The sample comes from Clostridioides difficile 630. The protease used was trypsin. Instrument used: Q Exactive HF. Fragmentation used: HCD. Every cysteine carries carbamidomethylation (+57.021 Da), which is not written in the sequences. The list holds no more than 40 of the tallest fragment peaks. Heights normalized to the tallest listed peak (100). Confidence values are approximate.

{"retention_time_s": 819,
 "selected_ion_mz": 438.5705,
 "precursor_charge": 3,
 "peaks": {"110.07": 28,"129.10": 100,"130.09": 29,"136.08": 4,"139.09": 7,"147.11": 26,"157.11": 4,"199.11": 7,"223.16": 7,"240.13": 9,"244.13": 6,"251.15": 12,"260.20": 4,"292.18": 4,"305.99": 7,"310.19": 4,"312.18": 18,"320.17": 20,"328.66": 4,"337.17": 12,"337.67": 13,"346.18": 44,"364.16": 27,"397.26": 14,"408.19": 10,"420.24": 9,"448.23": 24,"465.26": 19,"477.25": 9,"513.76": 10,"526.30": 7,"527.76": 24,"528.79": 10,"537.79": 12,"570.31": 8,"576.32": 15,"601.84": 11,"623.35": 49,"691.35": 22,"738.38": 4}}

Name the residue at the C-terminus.
It is lysine (K).

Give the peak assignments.
147.11: y1, 260.20: y2, 397.26: y3, 526.30: y4, 623.35: y5, 312.18: y5++, 738.38: y6, 320.17: b2, 448.23: b3, 576.32: b4, 691.35: b5, 346.18: b5++, 527.76: b8++, 129.10: y1-H2O, 130.09: y1-NH3, 337.67: b5-NH3++, 292.18: a2, 420.24: a3, 223.16: HI-CO internal, 244.13: KD internal, 251.15: HI internal, 364.16: PEH internal, 477.25: PEHI internal, 110.07: immonium H, 136.08: immonium Y

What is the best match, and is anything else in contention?
1) RYQKDPEHIK	0.99

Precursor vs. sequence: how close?
Calculated m/z 438.5702 implies an error of +0.7 ppm.

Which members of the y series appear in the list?
y1, y2, y3, y4, y5 and y6.